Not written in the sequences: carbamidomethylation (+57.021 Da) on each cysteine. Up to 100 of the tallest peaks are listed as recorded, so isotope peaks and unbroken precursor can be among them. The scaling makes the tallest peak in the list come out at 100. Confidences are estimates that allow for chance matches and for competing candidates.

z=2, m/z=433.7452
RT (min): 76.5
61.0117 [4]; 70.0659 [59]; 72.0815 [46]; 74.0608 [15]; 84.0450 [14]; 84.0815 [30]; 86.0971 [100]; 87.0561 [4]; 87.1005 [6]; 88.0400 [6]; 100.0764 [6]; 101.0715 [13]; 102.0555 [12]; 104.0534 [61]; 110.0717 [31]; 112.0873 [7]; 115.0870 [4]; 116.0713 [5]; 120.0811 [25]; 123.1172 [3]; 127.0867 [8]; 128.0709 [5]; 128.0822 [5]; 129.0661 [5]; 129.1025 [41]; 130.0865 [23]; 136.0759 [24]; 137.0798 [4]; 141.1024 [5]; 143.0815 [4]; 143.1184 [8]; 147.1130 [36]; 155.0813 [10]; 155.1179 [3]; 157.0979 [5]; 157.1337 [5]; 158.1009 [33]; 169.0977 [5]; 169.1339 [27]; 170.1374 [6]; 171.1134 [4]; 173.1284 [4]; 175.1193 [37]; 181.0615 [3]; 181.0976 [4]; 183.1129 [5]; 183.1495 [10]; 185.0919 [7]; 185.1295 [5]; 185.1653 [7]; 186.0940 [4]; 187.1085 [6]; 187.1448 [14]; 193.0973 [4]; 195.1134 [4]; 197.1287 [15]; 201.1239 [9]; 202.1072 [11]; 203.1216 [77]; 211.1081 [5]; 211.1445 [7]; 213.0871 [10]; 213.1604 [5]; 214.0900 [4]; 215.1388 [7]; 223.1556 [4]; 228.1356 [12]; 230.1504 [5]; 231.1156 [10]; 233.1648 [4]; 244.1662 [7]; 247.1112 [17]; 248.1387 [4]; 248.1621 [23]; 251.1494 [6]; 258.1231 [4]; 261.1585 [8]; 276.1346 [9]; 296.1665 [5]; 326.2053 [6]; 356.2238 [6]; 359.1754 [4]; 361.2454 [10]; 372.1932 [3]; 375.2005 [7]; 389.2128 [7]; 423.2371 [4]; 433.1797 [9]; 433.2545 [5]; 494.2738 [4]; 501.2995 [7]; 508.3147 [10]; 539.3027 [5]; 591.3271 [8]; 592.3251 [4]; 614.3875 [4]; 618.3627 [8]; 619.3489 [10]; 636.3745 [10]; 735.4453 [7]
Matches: {"MVQFLTK": "99%"}
Modifications: none
Elemental formula: C40H67N9O10S
Theoretical neutral mass: 865.4732 Da
Mass error: +3.1 ppm
Matched intensity: 47%
Protein: Torsin-1B (CELE_T09B4.2, O02163)
Residues: 278-284
Taxon: Caenorhabditis elegans
Precursor neutral mass: 865.476 Da
Order not shown by the fragments: none
Explained peaks:
imm(V) 72.0815
imm(T) 74.0608
imm(Q-NH3) 84.0450
imm(K-NH3) 84.0815
imm(L/I) 86.0971
imm(L/I) M+1 87.1005
imm(Q) 101.0715
imm(M) 104.0534
imm(F) 120.0811
y1-H2O+ 129.1025
y1-NH3+ 130.0865
y1+ 147.1130
a2+ 203.1216
y2-H2O+ 230.1504
b2+ 231.1156
y2+ 248.1621
b3+ 359.1754
y3+ 361.2454
y4+ 508.3147
y5-H2O+ 618.3627
y5-NH3+ 619.3489
y5+ 636.3745
y6+ 735.4453

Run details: The study's record names Caenorhabditis elegans and Homo sapiens. Proteolysis was carried out with trypsin. Spectra were recorded on Q Exactive HF using HCD fragmentation.